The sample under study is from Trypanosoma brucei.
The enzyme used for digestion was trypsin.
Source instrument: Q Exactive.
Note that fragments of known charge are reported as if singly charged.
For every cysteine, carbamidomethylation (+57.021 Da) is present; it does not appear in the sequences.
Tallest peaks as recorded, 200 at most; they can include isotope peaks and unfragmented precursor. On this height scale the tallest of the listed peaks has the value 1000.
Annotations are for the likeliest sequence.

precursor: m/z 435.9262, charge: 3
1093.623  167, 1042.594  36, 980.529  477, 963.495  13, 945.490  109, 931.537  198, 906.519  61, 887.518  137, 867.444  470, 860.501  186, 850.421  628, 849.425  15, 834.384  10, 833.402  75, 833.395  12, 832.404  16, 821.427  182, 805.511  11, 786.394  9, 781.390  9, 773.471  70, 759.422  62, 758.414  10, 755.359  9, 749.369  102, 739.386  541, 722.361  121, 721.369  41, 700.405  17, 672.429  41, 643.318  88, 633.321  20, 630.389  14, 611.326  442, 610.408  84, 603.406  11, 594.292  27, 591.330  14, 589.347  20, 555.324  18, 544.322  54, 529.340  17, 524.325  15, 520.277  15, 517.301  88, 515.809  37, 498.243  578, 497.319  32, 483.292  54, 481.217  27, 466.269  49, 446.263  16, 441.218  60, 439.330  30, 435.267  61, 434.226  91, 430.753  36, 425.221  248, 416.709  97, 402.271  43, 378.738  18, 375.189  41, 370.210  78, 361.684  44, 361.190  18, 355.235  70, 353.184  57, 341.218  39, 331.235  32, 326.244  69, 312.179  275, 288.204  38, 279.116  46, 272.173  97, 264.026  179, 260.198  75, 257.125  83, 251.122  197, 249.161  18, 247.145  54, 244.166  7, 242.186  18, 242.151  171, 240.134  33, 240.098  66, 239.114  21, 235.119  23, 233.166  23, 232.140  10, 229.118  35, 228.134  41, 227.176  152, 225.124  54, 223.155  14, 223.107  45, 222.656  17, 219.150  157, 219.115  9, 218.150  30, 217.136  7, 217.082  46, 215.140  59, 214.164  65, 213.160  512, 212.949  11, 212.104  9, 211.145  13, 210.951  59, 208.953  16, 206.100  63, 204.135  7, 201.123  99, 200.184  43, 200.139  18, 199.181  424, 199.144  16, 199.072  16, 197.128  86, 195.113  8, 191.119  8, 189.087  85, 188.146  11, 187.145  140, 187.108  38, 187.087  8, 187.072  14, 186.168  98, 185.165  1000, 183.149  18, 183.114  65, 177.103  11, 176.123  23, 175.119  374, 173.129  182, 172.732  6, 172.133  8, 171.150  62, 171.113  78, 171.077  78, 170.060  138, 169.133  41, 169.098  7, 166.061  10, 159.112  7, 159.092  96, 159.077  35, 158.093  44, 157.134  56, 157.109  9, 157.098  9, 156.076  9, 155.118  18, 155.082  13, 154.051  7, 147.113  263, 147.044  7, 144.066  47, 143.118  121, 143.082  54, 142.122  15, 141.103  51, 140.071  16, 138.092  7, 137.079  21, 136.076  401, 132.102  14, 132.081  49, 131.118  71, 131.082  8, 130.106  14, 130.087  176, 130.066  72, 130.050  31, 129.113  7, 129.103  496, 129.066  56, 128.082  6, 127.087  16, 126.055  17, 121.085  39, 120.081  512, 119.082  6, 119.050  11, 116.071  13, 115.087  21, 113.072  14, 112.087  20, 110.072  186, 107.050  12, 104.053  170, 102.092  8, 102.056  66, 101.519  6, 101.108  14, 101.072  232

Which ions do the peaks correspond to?
- 175.119: y1+ +R
- 312.179: y2+ +H
- 441.218: y3+ +E
- 498.243: y4+ +G
- 611.326: y5+ +L
- 739.386: y6+ +Q
- 867.444: y7+ +Q
- 434.226: y7++
- 980.529: y8+ +L
- 1093.623: y9+ +I
- 213.160: b2+ +IV
- 326.244: b3+ +I
- 439.330: b4+ +L
- 157.109: y1-H2O+
- 158.093: y1-NH3+
- 481.217: y4-NH3+
- 721.369: y6-H2O+
- 722.361: y6-NH3+
- 361.190: y6-H2O++
- 361.684: y6-NH3++
- 850.421: y7-NH3+
- 425.221: y7-H2O++
- 963.495: y8-NH3+
- 185.165: a2+
- 143.118: internal LG-CO
- 159.077: internal GE-CO
- 171.113: internal LG
- 187.072: internal GE
- 199.181: internal IL-CO
- 227.176: internal IL
- 242.151: internal LQ
- 257.125: internal QQ
- 355.235: internal ILQ
- 370.210: internal LQQ
- 483.292: internal ILQQ
- 101.072: imm(Q)
- 102.056: imm(E)
- 110.072: imm(H)
- 112.087: imm(R-NH3)
- 129.113: imm(R)
- 176.123: y1+ iso1
- 186.168: a2+ iso1
- 200.184: internal IL-CO iso1
- 214.164: b2+ iso1

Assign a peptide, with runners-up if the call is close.
#1 IVILQQLGEHR, probability 0.99

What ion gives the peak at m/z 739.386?
Assignment for m/z 739.386: y6+, i.e. the last 6 residues (QLGEHR), charge 1+.

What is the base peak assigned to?
The peak at m/z 185.165 belongs to a2+, i.e. the first 2 residues (IV), charge 1+, minus CO.

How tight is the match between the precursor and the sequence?
From the calculated m/z, 435.9261, an error of +0.2 ppm follows.

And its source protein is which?
Mitochondrial carrier protein, putative (Tb10.61.0610, Q387U3), residues 35 to 45.